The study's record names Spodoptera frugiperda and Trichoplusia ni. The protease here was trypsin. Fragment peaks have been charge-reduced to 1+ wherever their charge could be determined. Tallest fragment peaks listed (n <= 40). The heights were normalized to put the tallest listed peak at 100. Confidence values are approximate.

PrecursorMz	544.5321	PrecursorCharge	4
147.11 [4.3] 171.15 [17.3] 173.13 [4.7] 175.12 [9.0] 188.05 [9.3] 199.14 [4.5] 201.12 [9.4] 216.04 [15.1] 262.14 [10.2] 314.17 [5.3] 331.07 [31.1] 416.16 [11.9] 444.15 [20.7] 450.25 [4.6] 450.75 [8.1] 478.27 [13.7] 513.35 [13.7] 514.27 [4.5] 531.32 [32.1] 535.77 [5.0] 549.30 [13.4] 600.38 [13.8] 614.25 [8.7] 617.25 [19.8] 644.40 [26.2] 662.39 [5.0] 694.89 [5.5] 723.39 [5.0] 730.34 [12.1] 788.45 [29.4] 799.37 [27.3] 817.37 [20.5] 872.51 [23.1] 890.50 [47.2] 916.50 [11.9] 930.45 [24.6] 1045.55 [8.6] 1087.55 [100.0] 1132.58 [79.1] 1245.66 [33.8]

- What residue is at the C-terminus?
  R, arginine.

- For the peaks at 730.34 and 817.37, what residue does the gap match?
  Taking the difference yields 87.03, in agreement with serine (S), residue mass 87.03.

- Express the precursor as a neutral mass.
  Mass (neutral) 2174.099 Da, computed as (m/z − 1.00728) × 4.

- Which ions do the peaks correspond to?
  internal LS-CO = 173.13, y1 = 175.12, internal LS = 201.12, y8-NH3++ = 450.25, y4 = 513.35, y9-H2O++ = 514.27, y5 = 600.38, b5 = 617.25, b6 = 730.34, y7 = 788.45, b7-H2O = 799.37, b7 = 817.37, y8 = 916.50, b8 = 930.45, y9 = 1045.55, y10 = 1132.58, y11 = 1245.66

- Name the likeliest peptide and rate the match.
  DDRETLSLLSEQGMSPLKR
Confidence in the match: confident